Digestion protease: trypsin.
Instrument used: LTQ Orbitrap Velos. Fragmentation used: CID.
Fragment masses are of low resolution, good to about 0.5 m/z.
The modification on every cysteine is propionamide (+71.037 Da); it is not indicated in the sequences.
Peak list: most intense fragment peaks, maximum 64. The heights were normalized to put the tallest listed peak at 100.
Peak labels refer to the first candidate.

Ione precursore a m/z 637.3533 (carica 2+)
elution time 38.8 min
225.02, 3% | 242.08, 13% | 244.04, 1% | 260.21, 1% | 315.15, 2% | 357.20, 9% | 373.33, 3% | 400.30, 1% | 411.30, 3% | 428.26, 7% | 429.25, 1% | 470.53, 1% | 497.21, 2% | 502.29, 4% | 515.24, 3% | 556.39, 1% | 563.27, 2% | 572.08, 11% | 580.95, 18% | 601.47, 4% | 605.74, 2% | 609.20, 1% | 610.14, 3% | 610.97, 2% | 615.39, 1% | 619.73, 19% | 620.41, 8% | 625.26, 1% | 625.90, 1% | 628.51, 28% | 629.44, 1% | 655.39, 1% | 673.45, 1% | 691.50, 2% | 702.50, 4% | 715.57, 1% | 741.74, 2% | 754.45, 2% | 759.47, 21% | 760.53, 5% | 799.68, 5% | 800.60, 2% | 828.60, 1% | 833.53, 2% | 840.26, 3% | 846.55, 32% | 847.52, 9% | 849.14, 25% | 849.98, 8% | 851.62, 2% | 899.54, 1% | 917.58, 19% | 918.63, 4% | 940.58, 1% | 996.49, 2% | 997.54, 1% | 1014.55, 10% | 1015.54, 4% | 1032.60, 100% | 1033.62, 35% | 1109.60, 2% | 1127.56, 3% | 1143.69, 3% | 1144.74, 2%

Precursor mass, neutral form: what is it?
Evaluating 2 × (m/z − 1.00728) gives 1272.692 Da.

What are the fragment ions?
260.21: y2 +LK, 373.33: y3 +I, 502.29: y4 +E, 601.47: y5 +V, 702.50: y6 +T, 759.47: y7 +G, 846.55: y8 +S, 917.58: y9 +A, 1032.60: y10 +D, 580.95: y11++ +Q, 242.08: b2 +IQ, 357.20: b3 +D, 428.26: b4 +A, 515.24: b5 +S, 1014.55: b10, 1127.56: b11 +L, 1143.69: y11-NH3, 572.08: y11-H2O++, 225.02: b2-NH3, 411.30: b4-NH3, 497.21: b5-H2O, 996.49: b10-H2O, 628.51: precursor-H2O++, 429.25: b4 isotope, 760.53: y7 isotope, 847.52: y8 isotope, 918.63: y9 isotope, 1033.62: y10 isotope, 1144.74: y11-NH3 isotope

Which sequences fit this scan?
IQDASGTVEILK
How sure: 0.99
Runners-up: none close

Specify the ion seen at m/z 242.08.
Assignment for m/z 242.08: b2, i.e. the first 2 residues (IQ), charge 1+.

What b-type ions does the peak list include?
b2, b3, b4, b5, b10 and b11.

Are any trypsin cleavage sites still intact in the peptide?
No missed sites.

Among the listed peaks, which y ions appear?
y2, y3, y4, y5, y6, y7, y8, y9, y10 and y11.